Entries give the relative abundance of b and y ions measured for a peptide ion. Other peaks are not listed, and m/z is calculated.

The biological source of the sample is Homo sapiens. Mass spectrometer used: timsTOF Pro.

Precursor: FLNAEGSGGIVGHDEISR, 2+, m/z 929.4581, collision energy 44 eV
[262.151,70] "y2"
[375.235,578] "y3"
[446.240,999] "b4"
[575.282,523] "b5"
[756.363,578] "y6"
[813.385,780] "y7"
[912.453,749] "y8"
[946.463,617] "b10"
[1082.559,429] "y10"
[1102.553,375] "b12"
[1283.634,484] "y13"

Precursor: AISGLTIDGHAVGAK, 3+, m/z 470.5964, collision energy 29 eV
[272.160,162] "b3"
[275.171,257] "y3"
[374.240,313] "y4"
[377.696,246] "y8^2"
[434.238,133] "y9^2"
[445.277,585] "y5"
[484.762,172] "y10^2"
[541.304,180] "y11^2"
[569.814,204] "y12^2"
[582.336,300] "y6"
[613.330,206] "y13^2"
[639.357,275] "y7"
[754.384,999] "y8"
[771.425,183] "b8"
[828.446,109] "b9"
[867.468,493] "y9"
[968.516,443] "y10"
[1138.621,186] "y12"
[1225.654,55] "y13"

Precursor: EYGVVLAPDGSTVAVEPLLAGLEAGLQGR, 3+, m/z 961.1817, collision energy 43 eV
[360.199,385] "y3"
[449.203,201] "b4"
[473.283,257] "y4"
[530.305,566] "y5"
[548.271,269] "b5"
[601.342,325] "y6"
[647.878,470] "y13^2"
[730.384,999] "y7"
[732.393,694] "b7"
[900.490,546] "y9"
[971.527,221] "y10"
[1001.494,321] "b10"
[1075.576,433] "y22^2"
[1084.611,465] "y11"
[1088.526,156] "b11"
[1189.573,52] "b12"
[1288.642,225] "b13"
[1294.748,341] "y13"
[1376.748,301] "y28^2"

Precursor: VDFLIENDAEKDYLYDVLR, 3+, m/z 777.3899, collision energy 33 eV
[362.171,673] "b3"
[387.271,575] "y3"
[475.255,875] "b4"
[502.298,679] "y4"
[588.339,568] "b5"
[592.819,797] "y9^2"
[665.362,862] "y5"
[695.330,999] "b12^2"
[778.446,261] "y6"
[871.915,927] "y14^2"
[928.457,947] "y15^2"
[941.509,679] "y7"
[984.999,477] "y16^2"
[1056.536,444] "y8"
[1058.533,758] "y17^2"
[1116.047,600] "y18^2"
[1146.531,222] "b10"

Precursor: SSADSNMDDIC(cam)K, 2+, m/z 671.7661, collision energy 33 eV
[307.143,645] "y2"
[361.135,684] "b4"
[448.167,763] "b5"
[535.254,802] "y4"
[650.281,999] "y5"
[693.251,692] "b7"
[781.322,598] "y6"
[895.365,299] "y7"
[982.397,653] "y8"
[1097.424,464] "y9"
[1168.461,637] "y10"
[1196.419,425] "b11"
[1255.493,488] "y11"

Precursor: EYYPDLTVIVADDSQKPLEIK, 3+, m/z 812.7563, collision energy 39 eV
[293.113,502] "b2"
[389.239,381] "y3"
[456.177,344] "b3"
[553.229,376] "b4"
[586.812,632] "y10^2"
[599.376,395] "y5"
[622.330,622] "y11^2"
[671.864,349] "y12^2"
[727.471,321] "y6"
[728.406,558] "y13^2"
[777.940,460] "y14^2"
[781.340,335] "b6"
[855.530,232] "y7"
[885.006,553] "y16^2"
[942.520,428] "y17^2"
[942.562,70] "y8"
[991.046,999] "y18^2"
[1057.589,376] "y9"
[1072.578,335] "y19^2"
[1089.036,409] "b19^2"
[1172.616,237] "y10"
[1243.653,307] "y11"
[1342.721,214] "y12"
[1455.805,270] "y13"
[1554.874,51] "y14"
[1655.921,242] "y15"

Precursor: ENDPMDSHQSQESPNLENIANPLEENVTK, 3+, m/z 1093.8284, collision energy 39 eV
[587.213,403] "b5"
[590.314,467] "y5"
[735.875,687] "y13^2"
[792.417,82] "y14^2"
[905.371,825] "b16^2"
[929.494,825] "y8"
[969.892,697] "b17^2"
[1043.537,513] "y9"
[1083.456,651] "b19^2"
[1114.574,999] "y10"
[1118.974,568] "b20^2"
[1281.064,733] "b23^2"
[1467.128,825] "b26^2"
[1485.555,779] "b13"

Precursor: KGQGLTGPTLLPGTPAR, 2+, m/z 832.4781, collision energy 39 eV
[585.336,76] "b6"
[598.331,915] "y6"
[642.357,496] "b7"
[711.415,999] "y7"
[824.499,717] "y8"
[953.541,465] "b10"
[1022.599,709] "y10"
[1066.625,519] "b11"
[1079.621,107] "y11"
[1180.668,343] "y12"
[1350.774,206] "y14"

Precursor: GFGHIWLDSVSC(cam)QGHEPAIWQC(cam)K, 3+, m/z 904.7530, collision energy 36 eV
[307.143,473] "y2"
[399.178,751] "b4"
[512.262,664] "b5"
[600.296,525] "b11^2"
[621.281,762] "y4"
[698.341,404] "b6"
[734.365,375] "y5"
[811.425,214] "b7"
[893.904,618] "y15^2"
[902.455,202] "y7"
[905.902,277] "b16^2"
[1046.489,439] "b19^2"
[1100.999,999] "y18^2"
[1112.552,323] "b10"
[1157.541,468] "y19^2"
[1353.637,289] "y11"

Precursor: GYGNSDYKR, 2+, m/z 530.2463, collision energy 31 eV
[466.277,545] "y3"
[581.304,628] "y4"
[668.336,999] "y5"
[782.379,159] "y6"
[839.401,568] "y7"

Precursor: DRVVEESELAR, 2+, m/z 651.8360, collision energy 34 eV
[272.135,190] "b2"
[359.240,706] "y3"
[371.204,190] "b3"
[575.315,810] "y5"
[599.315,586] "b5"
[704.357,586] "y6"
[728.357,999] "b6"
[833.400,422] "y7"
[944.432,491] "b8"
[1031.537,568] "y9"